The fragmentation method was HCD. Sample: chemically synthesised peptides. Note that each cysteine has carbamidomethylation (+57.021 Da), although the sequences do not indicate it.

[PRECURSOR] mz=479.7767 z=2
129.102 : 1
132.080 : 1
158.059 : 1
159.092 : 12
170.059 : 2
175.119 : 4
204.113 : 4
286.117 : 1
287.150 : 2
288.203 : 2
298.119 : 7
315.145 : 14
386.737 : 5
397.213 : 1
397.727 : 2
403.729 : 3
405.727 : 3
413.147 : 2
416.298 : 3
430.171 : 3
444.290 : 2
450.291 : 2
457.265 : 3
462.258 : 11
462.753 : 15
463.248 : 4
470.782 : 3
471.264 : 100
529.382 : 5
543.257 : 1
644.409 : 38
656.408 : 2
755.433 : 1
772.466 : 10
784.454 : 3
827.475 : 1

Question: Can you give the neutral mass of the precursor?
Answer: Multiplying (m/z − 1.00728) by 2 gives a neutral mass of 957.539 Da.

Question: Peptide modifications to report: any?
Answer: No modifications to list.

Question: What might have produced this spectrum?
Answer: WQDLKIR
Match probability: 0.99

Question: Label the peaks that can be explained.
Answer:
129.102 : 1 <?>
132.080 : 1 <?>
158.059 : 1 <?>
159.092 : 12 <Imm-W>
170.059 : 2 <?>
175.119 : 4 <y1>
204.113 : 4 <?>
286.117 : 1 <?>
287.150 : 2 <a2>
288.203 : 2 <y2>
298.119 : 7 <b2-NH3>
315.145 : 14 <b2>
386.737 : 5 <y6++>
397.213 : 1 <?>
397.727 : 2 <?>
403.729 : 3 <?>
405.727 : 3 <?>
413.147 : 2 <b3-NH3>
416.298 : 3 <y3>
430.171 : 3 <b3>
444.290 : 2 <?>
450.291 : 2 <?>
457.265 : 3 <?>
462.258 : 11 <?>
462.753 : 15 <?>
463.248 : 4 <?>
470.782 : 3 <?>
471.264 : 100 <precursor-NH3++>
529.382 : 5 <y4>
543.257 : 1 <b4>
644.409 : 38 <y5>
656.408 : 2 <?>
755.433 : 1 <y6-NH3>
772.466 : 10 <y6>
784.454 : 3 <?>
827.475 : 1 <?>

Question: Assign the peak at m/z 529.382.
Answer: Ion y4 is the peak at m/z 529.382: the last 4 residues (LKIR), charge 1+.

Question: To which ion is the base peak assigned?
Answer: It is precursor-NH3++ at m/z 471.264: the whole peptide after loss of ammonia.

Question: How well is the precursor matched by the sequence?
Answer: Error -0.8 ppm vs. calculated m/z 479.7771.